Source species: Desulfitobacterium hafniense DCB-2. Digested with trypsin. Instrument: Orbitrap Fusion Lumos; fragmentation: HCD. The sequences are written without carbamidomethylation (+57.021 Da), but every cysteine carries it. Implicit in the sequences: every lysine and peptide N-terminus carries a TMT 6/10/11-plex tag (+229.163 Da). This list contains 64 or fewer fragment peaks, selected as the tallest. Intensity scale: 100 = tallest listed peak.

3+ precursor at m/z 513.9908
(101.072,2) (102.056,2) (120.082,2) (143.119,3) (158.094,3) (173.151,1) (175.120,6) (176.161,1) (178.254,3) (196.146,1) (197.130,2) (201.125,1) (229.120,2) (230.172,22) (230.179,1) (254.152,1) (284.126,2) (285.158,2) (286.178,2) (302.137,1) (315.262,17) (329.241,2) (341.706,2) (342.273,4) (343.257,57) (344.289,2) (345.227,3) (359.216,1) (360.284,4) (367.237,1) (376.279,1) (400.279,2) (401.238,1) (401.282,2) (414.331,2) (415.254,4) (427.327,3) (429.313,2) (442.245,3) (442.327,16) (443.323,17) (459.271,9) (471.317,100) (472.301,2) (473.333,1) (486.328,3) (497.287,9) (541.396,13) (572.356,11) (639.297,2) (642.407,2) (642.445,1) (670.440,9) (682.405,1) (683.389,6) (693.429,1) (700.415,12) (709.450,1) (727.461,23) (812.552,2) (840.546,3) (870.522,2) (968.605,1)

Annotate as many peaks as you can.
175.120 y1 +R, 345.227 y3 +GL, 459.271 y4 +N, 572.356 y5 +L, 700.415 y6 +Q, 870.522 y8 +GI, 343.257 b1 +L, 442.327 b2 +V, 541.396 b3 +V, 670.440 b4 +E, 727.461 b5 +G, 840.546 b6 +I, 968.605 b7 +Q, 158.094 y1-NH3, 442.245 y4-NH3, 683.389 y6-NH3, 709.450 b5-H2O, 315.262 a1, 414.331 a2, 642.445 a4, 812.552 a6, 201.125 internal VE-CO, 229.120 internal VE, 285.158 internal LNG, 101.072 imm. Q, 102.056 imm. E, 230.172 cleaved tag

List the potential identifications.
LVVEGIQLNGLR 0.99

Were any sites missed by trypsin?
The peptide contains none.